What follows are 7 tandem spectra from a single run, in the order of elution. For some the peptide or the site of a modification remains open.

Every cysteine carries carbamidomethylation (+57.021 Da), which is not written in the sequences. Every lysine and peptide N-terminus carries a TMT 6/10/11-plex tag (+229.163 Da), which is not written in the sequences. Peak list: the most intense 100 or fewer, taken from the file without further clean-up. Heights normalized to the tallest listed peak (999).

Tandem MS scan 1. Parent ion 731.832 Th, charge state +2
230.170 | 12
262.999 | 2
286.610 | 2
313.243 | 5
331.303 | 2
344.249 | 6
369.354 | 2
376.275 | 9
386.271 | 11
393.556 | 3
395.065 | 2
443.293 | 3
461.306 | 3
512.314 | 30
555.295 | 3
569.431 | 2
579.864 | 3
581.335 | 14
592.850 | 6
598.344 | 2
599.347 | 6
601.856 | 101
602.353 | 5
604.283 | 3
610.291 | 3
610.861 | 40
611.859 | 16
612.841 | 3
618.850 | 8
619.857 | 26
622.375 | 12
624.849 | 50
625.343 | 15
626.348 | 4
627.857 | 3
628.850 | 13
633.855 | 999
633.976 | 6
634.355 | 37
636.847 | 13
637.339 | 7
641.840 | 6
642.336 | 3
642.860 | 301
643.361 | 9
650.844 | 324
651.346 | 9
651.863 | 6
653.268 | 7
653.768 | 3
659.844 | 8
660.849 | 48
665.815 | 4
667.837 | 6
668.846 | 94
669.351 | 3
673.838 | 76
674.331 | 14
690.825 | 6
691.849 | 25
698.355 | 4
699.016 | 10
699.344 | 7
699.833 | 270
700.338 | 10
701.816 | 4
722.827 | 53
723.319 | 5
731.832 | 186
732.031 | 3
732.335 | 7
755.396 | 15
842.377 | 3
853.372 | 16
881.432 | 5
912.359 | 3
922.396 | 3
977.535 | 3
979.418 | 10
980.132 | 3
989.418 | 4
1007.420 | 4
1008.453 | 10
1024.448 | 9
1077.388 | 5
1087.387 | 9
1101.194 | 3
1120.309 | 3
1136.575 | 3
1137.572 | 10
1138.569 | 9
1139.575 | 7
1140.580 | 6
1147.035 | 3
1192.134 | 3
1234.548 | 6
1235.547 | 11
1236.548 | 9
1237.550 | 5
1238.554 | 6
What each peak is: 376.275: y1 +K; 853.372: y4 +S(+79.97)YM(+15.99); 1077.388: y6 +GS(+79.97); 386.271: b1 +R; 443.293: b2 +G; 610.291: b3 +S(+79.97); 1087.387: b6 +S(+79.97)YM(+15.99); 622.375: y3-CH4SO; 755.396: y4-H3PO4; 922.396: y5-H3PO4; 979.418: y6-H3PO4; 512.314: b3-H3PO4; 842.377: b5-H3PO4; 989.418: b6-H3PO4; 699.833: prec-CH4SO^2+; 722.827: prec-H2O^2+; 723.319: prec-NH3^2+; 731.832: prec^2+; 230.170: cleaved tag; 700.338: prec-CH4SO^2+ iso1; 732.335: prec^2+ iso1
Match: RGS(+79.97)S(+79.97)YM(+15.99)K - 85%
Cleavages seen: 4 of 6; Residues the ladder does not order: S4-M6

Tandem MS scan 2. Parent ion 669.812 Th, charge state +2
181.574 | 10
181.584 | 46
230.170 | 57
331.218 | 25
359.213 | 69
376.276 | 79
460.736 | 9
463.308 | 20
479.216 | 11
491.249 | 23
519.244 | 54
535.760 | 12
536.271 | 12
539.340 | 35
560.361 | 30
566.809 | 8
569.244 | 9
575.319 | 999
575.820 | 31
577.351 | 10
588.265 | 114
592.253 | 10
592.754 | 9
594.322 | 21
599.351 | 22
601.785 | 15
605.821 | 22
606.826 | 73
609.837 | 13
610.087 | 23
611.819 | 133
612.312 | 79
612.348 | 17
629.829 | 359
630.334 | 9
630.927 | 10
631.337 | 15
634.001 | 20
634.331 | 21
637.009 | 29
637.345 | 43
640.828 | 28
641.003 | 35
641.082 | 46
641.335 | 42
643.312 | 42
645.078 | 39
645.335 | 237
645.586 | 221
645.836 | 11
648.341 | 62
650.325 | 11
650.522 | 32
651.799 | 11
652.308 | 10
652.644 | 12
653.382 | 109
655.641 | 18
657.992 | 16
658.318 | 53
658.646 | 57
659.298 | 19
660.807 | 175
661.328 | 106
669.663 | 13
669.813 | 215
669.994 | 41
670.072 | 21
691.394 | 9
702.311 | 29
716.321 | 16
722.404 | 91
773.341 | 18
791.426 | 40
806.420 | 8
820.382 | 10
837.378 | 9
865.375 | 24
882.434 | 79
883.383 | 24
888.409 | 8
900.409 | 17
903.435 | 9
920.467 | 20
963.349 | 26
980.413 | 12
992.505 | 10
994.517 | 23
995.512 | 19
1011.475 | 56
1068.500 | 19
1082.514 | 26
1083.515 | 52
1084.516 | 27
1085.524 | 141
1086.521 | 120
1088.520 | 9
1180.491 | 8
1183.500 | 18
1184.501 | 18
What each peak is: no assignments
Match: no peptide assigned

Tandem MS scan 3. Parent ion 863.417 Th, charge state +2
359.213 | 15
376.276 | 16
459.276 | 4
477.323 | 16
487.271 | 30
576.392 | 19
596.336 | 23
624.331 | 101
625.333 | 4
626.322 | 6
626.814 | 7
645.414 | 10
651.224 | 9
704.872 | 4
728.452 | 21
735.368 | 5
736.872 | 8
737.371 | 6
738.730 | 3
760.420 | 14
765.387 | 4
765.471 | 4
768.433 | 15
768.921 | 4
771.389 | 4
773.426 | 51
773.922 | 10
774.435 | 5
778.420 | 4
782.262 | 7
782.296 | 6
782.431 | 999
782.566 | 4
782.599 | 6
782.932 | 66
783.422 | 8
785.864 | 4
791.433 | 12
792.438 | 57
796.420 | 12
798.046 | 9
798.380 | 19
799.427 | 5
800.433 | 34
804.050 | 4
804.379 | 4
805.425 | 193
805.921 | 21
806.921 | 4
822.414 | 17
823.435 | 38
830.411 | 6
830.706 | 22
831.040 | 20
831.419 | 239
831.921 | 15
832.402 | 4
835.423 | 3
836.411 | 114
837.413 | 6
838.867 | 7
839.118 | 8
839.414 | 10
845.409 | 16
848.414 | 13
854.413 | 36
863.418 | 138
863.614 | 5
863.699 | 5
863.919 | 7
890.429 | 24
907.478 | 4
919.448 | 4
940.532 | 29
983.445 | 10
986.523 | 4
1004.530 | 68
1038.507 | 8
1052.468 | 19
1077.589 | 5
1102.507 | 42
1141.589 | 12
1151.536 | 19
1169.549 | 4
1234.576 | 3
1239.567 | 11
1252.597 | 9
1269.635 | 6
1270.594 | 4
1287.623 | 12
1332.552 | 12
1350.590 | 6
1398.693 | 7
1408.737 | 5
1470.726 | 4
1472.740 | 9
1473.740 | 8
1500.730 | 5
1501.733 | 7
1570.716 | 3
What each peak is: no assignments
Match: unidentified

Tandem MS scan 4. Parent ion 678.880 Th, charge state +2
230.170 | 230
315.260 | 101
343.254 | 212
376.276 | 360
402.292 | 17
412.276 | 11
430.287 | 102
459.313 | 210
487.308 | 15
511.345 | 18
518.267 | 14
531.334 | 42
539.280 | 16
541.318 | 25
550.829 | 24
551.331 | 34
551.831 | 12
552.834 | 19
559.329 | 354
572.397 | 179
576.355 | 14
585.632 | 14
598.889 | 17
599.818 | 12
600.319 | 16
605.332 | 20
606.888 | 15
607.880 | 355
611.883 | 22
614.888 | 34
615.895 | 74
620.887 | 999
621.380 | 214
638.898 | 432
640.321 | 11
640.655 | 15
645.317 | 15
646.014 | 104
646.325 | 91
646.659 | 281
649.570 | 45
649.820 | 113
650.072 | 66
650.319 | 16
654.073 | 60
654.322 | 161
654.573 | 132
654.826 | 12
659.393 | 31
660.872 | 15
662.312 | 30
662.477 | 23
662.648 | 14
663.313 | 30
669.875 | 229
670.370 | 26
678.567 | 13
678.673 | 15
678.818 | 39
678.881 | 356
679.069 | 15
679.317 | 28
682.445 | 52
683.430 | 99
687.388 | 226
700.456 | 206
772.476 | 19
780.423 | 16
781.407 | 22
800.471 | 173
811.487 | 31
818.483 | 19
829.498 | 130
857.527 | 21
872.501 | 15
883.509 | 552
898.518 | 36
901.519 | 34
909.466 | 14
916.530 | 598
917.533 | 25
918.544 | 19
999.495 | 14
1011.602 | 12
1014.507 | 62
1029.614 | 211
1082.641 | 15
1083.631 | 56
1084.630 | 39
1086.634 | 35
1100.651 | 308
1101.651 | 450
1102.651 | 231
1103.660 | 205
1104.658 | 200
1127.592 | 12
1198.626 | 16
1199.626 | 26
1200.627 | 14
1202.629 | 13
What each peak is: 376.276: y1 +K; 1014.507: y6; 343.254: b1 +L; 430.287: b2 +S; 559.329: b3 +E; 687.388: b4 +Q; 800.471: b5 +L; 459.313: y2-H3PO4; 539.280: y2-H2O; 572.397: y3-H3PO4; 700.456: y4-H3PO4; 780.423: y4-H2O; 781.407: y4-NH3; 829.498: y5-H3PO4; 909.466: y5-H2O; 916.530: y6-H3PO4; 412.276: b2-H2O; 541.318: b3-H2O; 883.509: b6-H3PO4; 315.260: a1; 402.292: a2; 531.334: a3; 659.393: a4; 772.476: a5; 669.875: prec-H2O^2+; 678.881: prec^2+; 230.170: cleaved tag; 917.533: y6-H3PO4 iso1; 918.544: y6-H3PO4 iso2
Match: LSEQLT(+79.97)K - 95%
Cleavages seen: 6 of 6; Residues the ladder does not order: none

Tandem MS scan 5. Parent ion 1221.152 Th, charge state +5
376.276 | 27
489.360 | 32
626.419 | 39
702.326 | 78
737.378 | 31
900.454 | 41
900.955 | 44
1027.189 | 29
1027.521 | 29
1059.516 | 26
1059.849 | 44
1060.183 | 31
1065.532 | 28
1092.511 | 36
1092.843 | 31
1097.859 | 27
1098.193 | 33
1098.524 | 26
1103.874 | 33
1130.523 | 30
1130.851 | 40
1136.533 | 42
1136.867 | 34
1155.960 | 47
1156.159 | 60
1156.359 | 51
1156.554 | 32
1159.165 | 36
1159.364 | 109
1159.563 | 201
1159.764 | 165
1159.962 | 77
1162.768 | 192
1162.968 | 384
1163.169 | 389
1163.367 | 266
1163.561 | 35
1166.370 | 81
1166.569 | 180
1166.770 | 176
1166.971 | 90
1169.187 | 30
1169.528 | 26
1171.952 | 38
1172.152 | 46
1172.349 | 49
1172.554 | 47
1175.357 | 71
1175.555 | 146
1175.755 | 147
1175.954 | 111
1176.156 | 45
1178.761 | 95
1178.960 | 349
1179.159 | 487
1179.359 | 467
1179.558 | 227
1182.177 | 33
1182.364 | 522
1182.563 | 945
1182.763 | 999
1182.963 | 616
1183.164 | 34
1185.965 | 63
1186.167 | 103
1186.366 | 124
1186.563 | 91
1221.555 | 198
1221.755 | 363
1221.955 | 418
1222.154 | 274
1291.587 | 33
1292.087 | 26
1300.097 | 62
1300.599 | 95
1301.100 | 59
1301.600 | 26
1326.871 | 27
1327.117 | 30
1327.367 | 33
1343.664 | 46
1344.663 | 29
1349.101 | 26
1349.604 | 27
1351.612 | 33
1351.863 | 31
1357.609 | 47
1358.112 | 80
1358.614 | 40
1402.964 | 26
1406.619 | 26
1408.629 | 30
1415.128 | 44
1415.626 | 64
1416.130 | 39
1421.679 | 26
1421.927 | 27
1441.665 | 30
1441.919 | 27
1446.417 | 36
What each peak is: no assignments
Match: no reliable match

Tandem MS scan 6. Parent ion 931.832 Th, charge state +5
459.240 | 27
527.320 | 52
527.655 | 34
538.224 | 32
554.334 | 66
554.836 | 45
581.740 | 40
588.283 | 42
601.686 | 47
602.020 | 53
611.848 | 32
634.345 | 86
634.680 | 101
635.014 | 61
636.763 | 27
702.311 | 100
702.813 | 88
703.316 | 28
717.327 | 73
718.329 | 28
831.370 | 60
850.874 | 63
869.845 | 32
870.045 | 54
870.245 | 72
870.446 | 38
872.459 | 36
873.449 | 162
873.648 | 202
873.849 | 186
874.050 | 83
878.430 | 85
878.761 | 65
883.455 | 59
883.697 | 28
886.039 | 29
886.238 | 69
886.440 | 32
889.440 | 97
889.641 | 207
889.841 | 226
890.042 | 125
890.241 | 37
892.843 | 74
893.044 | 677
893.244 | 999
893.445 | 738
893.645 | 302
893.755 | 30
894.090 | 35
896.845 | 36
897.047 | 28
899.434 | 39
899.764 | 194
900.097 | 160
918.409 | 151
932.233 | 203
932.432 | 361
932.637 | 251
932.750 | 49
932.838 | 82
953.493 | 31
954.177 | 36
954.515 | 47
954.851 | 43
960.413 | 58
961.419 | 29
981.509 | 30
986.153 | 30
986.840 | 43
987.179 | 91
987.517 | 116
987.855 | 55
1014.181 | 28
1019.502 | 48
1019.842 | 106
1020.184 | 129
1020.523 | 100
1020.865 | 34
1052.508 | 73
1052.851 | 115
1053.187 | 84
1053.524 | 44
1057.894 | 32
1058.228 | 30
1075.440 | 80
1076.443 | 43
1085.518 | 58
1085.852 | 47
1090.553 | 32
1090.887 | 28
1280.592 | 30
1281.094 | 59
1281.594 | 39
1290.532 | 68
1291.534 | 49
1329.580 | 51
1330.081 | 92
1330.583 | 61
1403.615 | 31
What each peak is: 960.413: y5; 1075.440: y6 +D; 538.224: y6^2+; 581.740: y7^2+ +S; 961.419: y5 iso1; 1076.443: y6 iso1
Match: CTVNNFYLCRKVENDNVNCSYTPWSDWS(+79.97)ACK - 40%

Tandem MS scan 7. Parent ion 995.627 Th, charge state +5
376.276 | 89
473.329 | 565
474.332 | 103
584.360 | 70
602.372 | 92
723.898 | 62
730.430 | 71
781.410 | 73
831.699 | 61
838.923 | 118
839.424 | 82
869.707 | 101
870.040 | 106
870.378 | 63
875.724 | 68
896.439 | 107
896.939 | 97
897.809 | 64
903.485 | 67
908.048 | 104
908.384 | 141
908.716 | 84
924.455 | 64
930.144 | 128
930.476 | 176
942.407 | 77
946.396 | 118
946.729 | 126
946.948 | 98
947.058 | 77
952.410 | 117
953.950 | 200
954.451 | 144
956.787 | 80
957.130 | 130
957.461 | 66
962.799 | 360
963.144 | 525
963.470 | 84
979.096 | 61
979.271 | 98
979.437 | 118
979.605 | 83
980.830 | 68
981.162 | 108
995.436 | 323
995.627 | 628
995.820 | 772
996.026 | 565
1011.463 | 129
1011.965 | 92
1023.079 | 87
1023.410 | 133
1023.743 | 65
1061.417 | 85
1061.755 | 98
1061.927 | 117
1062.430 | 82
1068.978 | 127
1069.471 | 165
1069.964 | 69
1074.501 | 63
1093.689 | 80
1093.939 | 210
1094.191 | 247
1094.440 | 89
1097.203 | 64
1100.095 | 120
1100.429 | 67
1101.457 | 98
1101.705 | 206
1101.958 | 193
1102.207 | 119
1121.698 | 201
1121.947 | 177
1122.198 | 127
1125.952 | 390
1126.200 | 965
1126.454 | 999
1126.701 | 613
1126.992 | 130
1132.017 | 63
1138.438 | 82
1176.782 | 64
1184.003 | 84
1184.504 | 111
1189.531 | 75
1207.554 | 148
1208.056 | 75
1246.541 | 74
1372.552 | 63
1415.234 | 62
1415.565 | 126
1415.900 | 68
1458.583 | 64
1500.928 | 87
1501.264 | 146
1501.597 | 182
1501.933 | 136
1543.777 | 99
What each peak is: no assignments
Match: unassigned

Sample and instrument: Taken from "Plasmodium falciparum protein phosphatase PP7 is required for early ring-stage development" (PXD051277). Origin (species): Plasmodium falciparum 3D7. Sample conditions: strain: 3D7 DiCre PP7-HA:loxP; material: schizonts (saponin-lysed parasite pellet); medium: RPMI 1640 with Albumax II in human erythrocytes; extract: SMOAC phosphopeptide enrichment, basic reversed-phase fractionation; tmt channels: vehicle (DMSO) vs rapamycin-induced PP7 disruption, 5 each; fraction: fraction 4. Digestion was done with trypsin. Spectra were acquired by CID fragmentation; the instrument was Orbitrap Eclipse.